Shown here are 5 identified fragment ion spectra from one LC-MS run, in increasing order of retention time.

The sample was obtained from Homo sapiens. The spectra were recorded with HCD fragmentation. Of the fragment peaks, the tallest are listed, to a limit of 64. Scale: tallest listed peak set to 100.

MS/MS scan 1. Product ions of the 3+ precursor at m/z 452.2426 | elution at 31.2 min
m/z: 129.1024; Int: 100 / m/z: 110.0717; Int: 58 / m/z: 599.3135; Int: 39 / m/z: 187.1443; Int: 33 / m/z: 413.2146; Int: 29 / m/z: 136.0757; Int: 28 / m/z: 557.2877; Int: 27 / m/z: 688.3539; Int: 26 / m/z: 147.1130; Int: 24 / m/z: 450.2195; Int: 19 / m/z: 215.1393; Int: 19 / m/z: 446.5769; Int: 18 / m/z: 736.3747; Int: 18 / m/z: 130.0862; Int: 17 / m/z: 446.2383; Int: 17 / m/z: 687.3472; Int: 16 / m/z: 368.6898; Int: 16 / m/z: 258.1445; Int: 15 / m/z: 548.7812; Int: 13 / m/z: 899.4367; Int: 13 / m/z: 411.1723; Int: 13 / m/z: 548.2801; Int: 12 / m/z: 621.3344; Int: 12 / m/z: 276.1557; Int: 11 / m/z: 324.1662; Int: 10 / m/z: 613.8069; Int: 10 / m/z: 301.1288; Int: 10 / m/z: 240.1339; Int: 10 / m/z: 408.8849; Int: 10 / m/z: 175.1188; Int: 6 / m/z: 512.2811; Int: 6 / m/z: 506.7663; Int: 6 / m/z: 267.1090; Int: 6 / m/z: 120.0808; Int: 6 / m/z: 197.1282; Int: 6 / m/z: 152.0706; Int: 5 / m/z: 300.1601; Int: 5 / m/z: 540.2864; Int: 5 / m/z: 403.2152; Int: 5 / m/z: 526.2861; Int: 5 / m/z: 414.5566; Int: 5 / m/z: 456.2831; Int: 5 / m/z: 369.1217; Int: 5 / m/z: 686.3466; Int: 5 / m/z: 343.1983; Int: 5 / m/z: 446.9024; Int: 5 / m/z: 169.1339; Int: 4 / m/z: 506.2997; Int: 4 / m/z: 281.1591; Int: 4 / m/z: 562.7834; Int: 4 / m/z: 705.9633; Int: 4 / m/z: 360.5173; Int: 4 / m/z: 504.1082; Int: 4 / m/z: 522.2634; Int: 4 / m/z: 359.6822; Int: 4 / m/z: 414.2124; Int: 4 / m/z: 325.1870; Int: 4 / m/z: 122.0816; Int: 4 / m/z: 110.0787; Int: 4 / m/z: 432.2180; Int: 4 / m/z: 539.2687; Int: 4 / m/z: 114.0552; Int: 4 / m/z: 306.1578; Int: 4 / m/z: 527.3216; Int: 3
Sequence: (+42.01)-AKTLYHSVHEK - 0.99
Share of listed intensity explained: 78%; From protein: Persulfide dioxygenase ETHE1, mitochondrial (ETHE1, O95571)
Fragment annotation:
147.1130 → y1
276.1557 → y2
413.2146 → y3
512.2811 → y4
599.3135 → y5
300.1601 → y5++
736.3747 → y6
368.6898 → y6++
899.4367 → y7
450.2195 → y7++
506.7663 → y8++
557.2877 → y9++
621.3344 → y10++
414.5566 → y10+++
114.0552 → b1
343.1983 → b3
456.2831 → b4
540.2864 → b9++
129.1024 → y1-H2O
130.0862 → y1-NH3
258.1445 → y2-H2O
359.6822 → y6-H2O++
548.2801 → y9-H2O++
548.7812 → y9-NH3++
325.1870 → b3-H2O
446.2383 → precursor-H2O+++
187.1443 → int TL-CO
197.1282 → int TL-H2O
215.1393 → int TL
267.1090 → int HE
301.1288 → int YH
306.1578 → int HSV-H2O
324.1662 → int HSV
414.2124 → int LYH
506.2997 → int KTLY
110.0717 → Imm-H
136.0757 → Imm-Y
446.5769 → precursor-H2O+++ M+1

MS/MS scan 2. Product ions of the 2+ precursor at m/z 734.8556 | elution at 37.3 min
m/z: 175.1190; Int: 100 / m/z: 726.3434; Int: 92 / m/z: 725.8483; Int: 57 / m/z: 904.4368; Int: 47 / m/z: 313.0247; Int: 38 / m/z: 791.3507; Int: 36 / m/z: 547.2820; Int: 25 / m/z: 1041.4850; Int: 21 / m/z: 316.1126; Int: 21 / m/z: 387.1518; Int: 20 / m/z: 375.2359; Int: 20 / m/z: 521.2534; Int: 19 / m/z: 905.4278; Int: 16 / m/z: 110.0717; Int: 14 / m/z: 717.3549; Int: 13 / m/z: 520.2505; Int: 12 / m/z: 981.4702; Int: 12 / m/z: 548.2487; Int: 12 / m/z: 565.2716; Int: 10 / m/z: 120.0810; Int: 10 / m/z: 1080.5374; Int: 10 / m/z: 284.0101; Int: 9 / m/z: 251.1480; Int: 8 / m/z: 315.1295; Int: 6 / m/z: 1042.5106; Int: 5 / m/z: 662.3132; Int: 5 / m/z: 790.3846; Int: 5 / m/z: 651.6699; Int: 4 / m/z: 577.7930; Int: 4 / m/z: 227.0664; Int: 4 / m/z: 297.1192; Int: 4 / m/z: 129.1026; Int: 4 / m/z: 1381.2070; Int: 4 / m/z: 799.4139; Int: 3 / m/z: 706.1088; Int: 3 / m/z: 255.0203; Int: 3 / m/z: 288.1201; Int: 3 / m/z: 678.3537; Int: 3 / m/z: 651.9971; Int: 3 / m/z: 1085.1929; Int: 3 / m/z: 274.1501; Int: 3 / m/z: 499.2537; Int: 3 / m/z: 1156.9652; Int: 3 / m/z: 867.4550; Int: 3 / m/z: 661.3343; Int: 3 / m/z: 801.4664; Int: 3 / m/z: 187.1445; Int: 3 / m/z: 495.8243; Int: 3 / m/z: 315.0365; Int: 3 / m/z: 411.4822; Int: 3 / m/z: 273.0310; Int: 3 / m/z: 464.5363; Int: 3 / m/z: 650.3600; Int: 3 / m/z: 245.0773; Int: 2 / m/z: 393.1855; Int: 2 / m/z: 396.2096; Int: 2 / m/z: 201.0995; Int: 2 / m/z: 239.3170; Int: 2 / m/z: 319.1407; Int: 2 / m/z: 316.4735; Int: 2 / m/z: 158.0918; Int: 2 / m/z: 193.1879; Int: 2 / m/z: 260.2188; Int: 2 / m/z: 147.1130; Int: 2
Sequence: QADLHIEDGDSIR - 0.99
Share of listed intensity explained: 66%; From protein: Persulfide dioxygenase ETHE1, mitochondrial (ETHE1, O95571)
Fragment annotation:
175.1190 → y1
375.2359 → y3
547.2820 → y5
662.3132 → y6
791.3507 → y7
904.4368 → y8
1041.4850 → y9
521.2534 → y9++
577.7930 → y10++
315.1295 → b3
565.2716 → b5
678.3537 → b6
158.0918 → y1-NH3
297.1192 → b3-H2O
548.2487 → b5-NH3
661.3343 → b6-NH3
650.3600 → a6
725.8483 → precursor-H2O++
726.3434 → precursor-NH3++
227.0664 → int ED-H2O
245.0773 → int ED
251.1480 → int LH
110.0717 → Imm-H

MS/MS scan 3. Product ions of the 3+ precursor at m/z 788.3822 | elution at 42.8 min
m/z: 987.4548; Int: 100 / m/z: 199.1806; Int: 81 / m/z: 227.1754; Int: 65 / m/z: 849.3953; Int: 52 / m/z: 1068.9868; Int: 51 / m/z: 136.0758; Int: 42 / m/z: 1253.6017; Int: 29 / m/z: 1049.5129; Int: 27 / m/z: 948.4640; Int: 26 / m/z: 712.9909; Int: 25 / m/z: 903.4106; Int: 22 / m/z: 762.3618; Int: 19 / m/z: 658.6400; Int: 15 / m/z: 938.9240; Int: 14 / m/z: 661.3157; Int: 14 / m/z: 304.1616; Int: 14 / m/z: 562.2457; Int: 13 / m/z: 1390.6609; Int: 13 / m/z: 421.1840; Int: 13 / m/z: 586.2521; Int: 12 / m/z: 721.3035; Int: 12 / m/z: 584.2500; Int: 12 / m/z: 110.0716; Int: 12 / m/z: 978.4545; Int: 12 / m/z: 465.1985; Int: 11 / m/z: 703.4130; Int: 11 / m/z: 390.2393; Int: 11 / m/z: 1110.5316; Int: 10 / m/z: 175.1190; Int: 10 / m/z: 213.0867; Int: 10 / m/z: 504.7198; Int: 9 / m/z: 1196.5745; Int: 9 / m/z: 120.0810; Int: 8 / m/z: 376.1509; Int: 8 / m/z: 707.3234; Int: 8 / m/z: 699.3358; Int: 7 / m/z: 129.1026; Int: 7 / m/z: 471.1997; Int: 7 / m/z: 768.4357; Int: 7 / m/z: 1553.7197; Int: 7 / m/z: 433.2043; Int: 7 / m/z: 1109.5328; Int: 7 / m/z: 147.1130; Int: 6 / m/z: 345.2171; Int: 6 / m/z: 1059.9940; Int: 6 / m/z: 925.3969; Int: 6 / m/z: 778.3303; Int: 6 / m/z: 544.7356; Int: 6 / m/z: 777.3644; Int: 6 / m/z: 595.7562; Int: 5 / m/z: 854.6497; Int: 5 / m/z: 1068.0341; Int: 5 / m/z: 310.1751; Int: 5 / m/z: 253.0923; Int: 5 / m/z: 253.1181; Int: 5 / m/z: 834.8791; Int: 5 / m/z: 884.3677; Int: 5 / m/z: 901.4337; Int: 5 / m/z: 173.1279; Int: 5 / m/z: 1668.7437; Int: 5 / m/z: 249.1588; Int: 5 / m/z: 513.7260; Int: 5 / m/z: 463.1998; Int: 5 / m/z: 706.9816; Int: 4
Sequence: LIYPAHDYHGFTVSTVEEER - 0.99
Share of listed intensity explained: 80%; From protein: Persulfide dioxygenase ETHE1, mitochondrial (ETHE1, O95571)
Fragment annotation:
175.1190 → y1
304.1616 → y2
433.2043 → y3
562.2457 → y4
661.3157 → y5
762.3618 → y6
849.3953 → y7
948.4640 → y8
1049.5129 → y9
1196.5745 → y10
1253.6017 → y11
1390.6609 → y12
1553.7197 → y13
777.3644 → y13++
1668.7437 → y14
834.8791 → y14++
903.4106 → y15++
938.9240 → y16++
987.4548 → y17++
658.6400 → y17+++
1068.9868 → y18++
712.9909 → y18+++
227.1754 → b2
390.2393 → b3
1110.5316 → b9
978.4545 → y17-H2O++
699.3358 → b12-H2O++
199.1806 → a2
253.0923 → int HD
421.1840 → int PAHD
584.2500 → int PAHDY
721.3035 → int PAHDYH
110.0716 → Imm-H
120.0810 → Imm-F
136.0758 → Imm-Y

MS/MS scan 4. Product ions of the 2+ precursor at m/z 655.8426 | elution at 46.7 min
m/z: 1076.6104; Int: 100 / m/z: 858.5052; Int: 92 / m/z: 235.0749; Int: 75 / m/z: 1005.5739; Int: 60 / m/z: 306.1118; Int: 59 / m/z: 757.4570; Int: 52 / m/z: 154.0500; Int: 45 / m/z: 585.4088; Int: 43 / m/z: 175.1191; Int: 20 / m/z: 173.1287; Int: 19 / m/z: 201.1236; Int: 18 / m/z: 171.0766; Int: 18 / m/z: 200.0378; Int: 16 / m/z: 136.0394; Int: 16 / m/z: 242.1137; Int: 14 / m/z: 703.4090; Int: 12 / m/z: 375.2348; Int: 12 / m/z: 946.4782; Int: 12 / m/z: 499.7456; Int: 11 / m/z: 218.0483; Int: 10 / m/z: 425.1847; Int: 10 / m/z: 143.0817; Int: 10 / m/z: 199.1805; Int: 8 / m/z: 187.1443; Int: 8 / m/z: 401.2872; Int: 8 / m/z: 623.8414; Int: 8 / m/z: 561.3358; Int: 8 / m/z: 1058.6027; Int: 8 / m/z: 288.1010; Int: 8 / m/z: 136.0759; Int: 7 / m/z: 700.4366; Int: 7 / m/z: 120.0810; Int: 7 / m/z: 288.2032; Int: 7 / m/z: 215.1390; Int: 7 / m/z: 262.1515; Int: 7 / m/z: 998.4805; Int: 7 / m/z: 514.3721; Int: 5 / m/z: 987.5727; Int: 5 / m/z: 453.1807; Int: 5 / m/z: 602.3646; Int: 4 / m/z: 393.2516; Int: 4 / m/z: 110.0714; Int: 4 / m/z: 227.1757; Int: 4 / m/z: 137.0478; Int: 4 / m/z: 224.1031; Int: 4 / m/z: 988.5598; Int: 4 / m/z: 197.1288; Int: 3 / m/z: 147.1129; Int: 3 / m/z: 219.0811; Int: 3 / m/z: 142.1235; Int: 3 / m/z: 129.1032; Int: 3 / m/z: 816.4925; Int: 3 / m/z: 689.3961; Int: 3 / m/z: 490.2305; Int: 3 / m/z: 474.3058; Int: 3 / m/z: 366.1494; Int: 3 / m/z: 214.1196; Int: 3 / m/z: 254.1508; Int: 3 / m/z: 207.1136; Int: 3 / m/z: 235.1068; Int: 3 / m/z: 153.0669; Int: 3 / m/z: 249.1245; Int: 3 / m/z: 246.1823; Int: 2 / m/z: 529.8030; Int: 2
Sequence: SM(+15.99)AFTGDALLIR - 0.99
Share of listed intensity explained: 69%; From protein: Persulfide dioxygenase ETHE1, mitochondrial (ETHE1, O95571)
Fragment annotation:
175.1191 → y1
288.2032 → y2
401.2872 → y3
514.3721 → y4
585.4088 → y5
700.4366 → y6
757.4570 → y7
858.5052 → y8
1005.5739 → y9
1076.6104 → y10
235.0749 → b2
306.1118 → b3
453.1807 → b4
1058.6027 → y10-H2O
529.8030 → y10-H2O++
171.0766 → b2-CH4SO
242.1137 → b3-CH4SO
288.1010 → b3-H2O
490.2305 → b5-CH4SO
425.1847 → a4
623.8414 → precursor-CH4SO++
199.1805 → int LL-CO
219.0811 → int M(+15.99)A
227.1757 → int LL
249.1245 → int FT
366.1494 → int M(+15.99)AF
120.0810 → Imm-F

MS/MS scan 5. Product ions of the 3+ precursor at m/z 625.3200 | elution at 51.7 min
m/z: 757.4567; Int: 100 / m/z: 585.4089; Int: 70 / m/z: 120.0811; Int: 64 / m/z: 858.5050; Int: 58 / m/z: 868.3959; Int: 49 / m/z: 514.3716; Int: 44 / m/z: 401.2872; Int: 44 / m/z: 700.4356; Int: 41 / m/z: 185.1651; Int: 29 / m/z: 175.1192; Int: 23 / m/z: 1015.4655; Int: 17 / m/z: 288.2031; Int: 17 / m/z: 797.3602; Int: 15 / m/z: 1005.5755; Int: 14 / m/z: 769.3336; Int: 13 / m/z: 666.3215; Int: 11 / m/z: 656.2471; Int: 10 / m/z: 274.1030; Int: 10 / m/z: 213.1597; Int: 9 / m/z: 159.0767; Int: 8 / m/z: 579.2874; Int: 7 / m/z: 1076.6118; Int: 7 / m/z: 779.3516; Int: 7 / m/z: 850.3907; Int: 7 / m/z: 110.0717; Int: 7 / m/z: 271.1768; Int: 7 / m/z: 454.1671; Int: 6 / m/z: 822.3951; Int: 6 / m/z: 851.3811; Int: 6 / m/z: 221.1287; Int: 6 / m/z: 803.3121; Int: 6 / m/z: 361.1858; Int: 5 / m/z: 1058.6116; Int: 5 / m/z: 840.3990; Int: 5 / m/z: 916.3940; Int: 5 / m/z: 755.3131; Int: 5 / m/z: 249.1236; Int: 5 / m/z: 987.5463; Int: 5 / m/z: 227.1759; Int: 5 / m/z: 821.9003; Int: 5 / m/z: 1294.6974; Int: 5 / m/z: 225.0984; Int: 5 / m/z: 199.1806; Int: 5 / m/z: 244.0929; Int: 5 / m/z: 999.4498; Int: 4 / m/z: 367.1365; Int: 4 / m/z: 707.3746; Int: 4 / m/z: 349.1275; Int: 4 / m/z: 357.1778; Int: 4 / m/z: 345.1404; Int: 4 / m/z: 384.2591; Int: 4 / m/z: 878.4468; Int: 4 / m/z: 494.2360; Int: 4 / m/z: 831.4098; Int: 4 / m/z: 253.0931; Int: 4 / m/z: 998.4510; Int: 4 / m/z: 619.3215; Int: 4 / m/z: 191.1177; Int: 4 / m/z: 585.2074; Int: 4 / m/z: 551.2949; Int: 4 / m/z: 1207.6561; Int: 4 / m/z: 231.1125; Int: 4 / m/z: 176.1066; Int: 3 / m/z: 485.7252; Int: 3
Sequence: VLNDHSMAFTGDALLIR as its M+1 isotope - 0.90
Share of listed intensity explained: 89%; From protein: Persulfide dioxygenase ETHE1, mitochondrial (ETHE1, O95571)
Fragment annotation:
175.1192 → y1
288.2031 → y2
401.2872 → y3
514.3716 → y4
585.4089 → y5
700.4356 → y6
757.4567 → y7
858.5050 → y8
1005.5755 → y9
1076.6118 → y10
1207.6561 → y11
213.1597 → b2
579.2874 → b5
666.3215 → b6
797.3602 → b7
868.3959 → b8
1015.4655 → b9
271.1768 → y2-NH3
384.2591 → y3-NH3
707.3746 → y13-H2O++
821.9003 → y15-H2O++
822.3951 → y15-NH3++
878.4468 → y16-H2O++
779.3516 → b7-H2O
850.3907 → b8-H2O
185.1651 → a2
551.2949 → a5
840.3990 → a8
619.3215 → precursor-NH3+++
159.0767 → int TG
199.1806 → int LL-CO
221.1287 → int FT-CO
225.0984 → int HS
227.1759 → int LL
231.1125 → int FT-H2O
244.0929 → int GDA
249.1236 → int FT
253.0931 → int DH
274.1030 → int TGD
345.1404 → int TGDA
357.1778 → int GDAL
367.1365 → int NDH
454.1671 → int NDHS
110.0717 → Imm-H
120.0811 → Imm-F